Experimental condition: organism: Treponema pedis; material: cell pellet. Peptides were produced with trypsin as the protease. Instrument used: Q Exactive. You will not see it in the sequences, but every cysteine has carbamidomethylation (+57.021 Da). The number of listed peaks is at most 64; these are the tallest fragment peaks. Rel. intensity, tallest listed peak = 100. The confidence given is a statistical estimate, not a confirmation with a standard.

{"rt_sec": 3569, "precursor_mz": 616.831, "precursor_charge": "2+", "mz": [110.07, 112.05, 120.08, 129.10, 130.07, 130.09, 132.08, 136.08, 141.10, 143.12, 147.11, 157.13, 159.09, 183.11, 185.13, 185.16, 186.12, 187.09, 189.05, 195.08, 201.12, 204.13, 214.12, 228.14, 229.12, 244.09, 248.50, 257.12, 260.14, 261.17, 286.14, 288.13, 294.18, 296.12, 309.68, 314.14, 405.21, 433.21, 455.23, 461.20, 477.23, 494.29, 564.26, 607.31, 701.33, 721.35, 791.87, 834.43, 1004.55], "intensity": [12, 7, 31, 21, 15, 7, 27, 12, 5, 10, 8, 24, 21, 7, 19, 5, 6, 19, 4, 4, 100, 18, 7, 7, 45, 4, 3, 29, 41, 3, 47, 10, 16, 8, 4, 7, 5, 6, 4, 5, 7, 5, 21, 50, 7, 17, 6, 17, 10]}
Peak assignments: 201.12 is a2+ | 607.31 is y5+ | 286.14 is b3+ | 229.12 is b2+ | 120.08 is immonium F | 129.10 is y1-H2O+ | 721.35 is y6+ | 834.43 is y7+ | 294.18 is y2+ | 1004.55 is y9+ | 296.12 is int. PSE-H2O | 147.11 is y1+ | 314.14 is int. PSE | 228.14 is int. LN | 130.09 is y1-NH3+ | 461.20 is int. PSEF | 405.21 is y3-H2O+
Call: DLGLLNPSEFK
Estimated confidence: 0.99
Mods: none | Chemical formula: C56H89N13O18 | Theoretical neutral mass: 1231.6449 Da | Backbone bonds with an ion: 7 of 10 | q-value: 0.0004 | Precursor neutral mass: 1231.647 Da